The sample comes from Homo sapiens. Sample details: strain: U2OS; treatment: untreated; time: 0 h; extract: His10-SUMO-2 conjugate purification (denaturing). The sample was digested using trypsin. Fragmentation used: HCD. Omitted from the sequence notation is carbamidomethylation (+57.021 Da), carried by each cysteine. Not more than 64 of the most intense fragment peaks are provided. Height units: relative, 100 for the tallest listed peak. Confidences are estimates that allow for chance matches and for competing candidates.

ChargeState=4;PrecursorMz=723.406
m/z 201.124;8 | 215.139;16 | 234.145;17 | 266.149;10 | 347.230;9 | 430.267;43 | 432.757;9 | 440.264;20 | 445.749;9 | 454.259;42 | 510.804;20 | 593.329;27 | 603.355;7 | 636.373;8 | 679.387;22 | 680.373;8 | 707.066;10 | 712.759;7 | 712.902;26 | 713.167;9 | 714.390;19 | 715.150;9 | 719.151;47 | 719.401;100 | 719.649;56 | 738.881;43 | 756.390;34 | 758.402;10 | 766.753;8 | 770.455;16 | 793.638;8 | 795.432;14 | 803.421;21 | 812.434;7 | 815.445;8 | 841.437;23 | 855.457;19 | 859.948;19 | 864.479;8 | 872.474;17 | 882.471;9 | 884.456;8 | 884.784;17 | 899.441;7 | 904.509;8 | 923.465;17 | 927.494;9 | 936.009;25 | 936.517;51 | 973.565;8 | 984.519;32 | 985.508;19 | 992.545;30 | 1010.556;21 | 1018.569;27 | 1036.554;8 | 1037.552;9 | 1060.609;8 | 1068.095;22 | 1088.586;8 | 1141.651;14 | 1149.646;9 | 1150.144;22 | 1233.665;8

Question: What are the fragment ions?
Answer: y4 (430.267), y5 +Y (593.329), y6 +Y (756.390), y7 +V (855.457), y8 +E (984.519), y13^2 (815.445), y15^2 +QL (936.009), y16^2 +L (992.545), b6 (770.455), b7^2 +H (454.259), b8^2 +L (510.804), b14^2 (904.509), b14^3 (603.355), b15^3 +V (636.373), b16^2 +E (1018.569), b16^3 (679.387), b17^2 +V (1068.095), b18^2 +Y (1149.646), b18^3 (766.753), b21^3 +YPS (882.471), y15-NH3^2 (927.494), b7-NH3^2 (445.749), prec-NH3^4 (719.151), prec-NH3^4 13C (719.401), prec-NH3^4 13C2 (719.649), y15^2 13C (936.517), b18^2 13C (1150.144)

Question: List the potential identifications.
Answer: (+43.01)-RKLESLHLQLIRNYVEVYYPSVK
Confidence: very strong
Other contenders: n/a

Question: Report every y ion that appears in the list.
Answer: y4, y5, y6, y7, y8, y13, y15 and y16.

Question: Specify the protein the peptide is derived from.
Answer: BEN domain-containing protein 3 (BEND3, Q5T5X7), residues 297 to 319.